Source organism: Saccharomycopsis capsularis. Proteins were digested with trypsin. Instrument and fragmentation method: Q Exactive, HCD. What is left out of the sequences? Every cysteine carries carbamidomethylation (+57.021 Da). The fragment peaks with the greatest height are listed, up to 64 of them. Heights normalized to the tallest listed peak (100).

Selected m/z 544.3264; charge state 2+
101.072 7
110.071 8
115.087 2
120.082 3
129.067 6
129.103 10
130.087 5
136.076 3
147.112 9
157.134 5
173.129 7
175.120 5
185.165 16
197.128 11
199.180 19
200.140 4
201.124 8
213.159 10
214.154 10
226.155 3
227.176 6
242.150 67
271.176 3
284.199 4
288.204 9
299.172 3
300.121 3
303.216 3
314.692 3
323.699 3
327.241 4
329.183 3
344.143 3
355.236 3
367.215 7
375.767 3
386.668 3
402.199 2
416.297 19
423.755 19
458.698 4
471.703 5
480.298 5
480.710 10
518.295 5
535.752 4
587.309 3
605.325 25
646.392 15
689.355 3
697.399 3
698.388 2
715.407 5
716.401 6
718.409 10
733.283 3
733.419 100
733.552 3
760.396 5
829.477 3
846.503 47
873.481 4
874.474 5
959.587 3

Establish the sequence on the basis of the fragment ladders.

From precursor m/z 544.3264 and charge 2+, the neutral mass comes to 1086.638 Da.

With water plus a proton (19.018) as the starting point, the y ladder from the C-terminus reads:
y1 147.112: +128.094 = K
y2 303.216: +156.104 = R
y3 416.297: +113.081 = L/I
y5 646.392: +230.095 = maybe E + T, or M + V; order not shown
y6 733.419: +87.027 = S
y7 846.503: +113.084 = L/I
y8 959.587: +113.084 = L/I
Subtracting the last y ion from MH+: 128.06 = maybe Q, or A + G; order not shown

Starting from a proton (1.007), the b series reads from the N-terminus:
b ion 129.067: +128.060 = maybe Q, or A + G; order not shown
b ion 242.150: +113.083 = L/I
b ion 355.236: +113.086 = L/I

Sequence with mass gaps: <128.060>LLS<230.095>LRK. Mass does not tell L from I, so L stands for either.

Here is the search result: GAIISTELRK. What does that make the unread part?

GA accounts for the 128.060 gap (calc. 128.059).
TE accounts for the 230.095 gap (calc. 230.090).
Its calculated mass is 1086.640 Da, and the precursor gives 1086.638.

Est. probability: 99%
Peaks accounted for: {"147.112": "y1", "303.216": "y2", "416.297": "y3", "646.392": "y5", "323.699": "y5^2", "733.419": "y6", "367.215": "y6^2", "846.503": "y7", "423.755": "y7^2", "959.587": "y8", "480.298": "y8^2", "129.067": "b2", "242.150": "b3", "355.236": "b4", "129.103": "y1-H2O", "130.087": "y1-NH3", "314.692": "y5-H2O^2", "715.407": "y6-H2O", "716.401": "y6-NH3", "829.477": "y7-NH3", "101.072": "a2", "214.154": "a3", "327.241": "a4", "173.129": "int(IS-CO)", "199.180": "int(II-CO)", "201.124": "int(IS)", "227.176": "int(II)"}